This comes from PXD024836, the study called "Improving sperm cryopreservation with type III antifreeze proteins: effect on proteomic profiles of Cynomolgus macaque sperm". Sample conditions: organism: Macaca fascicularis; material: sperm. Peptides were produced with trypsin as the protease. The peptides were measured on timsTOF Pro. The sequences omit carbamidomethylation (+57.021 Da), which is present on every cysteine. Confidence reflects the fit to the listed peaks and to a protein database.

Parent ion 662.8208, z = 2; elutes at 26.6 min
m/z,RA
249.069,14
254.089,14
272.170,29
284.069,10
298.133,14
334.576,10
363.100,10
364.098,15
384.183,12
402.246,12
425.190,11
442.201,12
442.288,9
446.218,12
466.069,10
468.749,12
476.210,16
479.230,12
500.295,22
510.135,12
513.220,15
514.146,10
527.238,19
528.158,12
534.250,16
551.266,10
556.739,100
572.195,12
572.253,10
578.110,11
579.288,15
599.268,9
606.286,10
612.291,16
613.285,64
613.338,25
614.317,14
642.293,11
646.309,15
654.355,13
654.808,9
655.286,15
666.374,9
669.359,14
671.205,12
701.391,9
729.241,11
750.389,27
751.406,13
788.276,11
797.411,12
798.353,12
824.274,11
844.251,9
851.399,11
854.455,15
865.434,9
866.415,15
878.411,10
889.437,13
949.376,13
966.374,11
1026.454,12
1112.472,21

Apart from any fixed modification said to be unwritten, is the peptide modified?
None to report.

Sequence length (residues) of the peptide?
Number of residues: 12.

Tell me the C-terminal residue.
R (arginine).

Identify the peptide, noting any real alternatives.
{"VLSCDHNGGLPR": 0.99}

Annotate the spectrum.
| m/z | ion |
|---|---|
| 272.17 | y2 |
| 442.20 | b4-H2O |
| 513.22 | y9++ |
| 527.24 | b10++ |
| 556.74 | y10++ |
| 613.29 | y11++ |
| 613.34 | y6 |
| 750.39 | y7 |
| 865.43 | y8 |
| 1112.47 | y10 |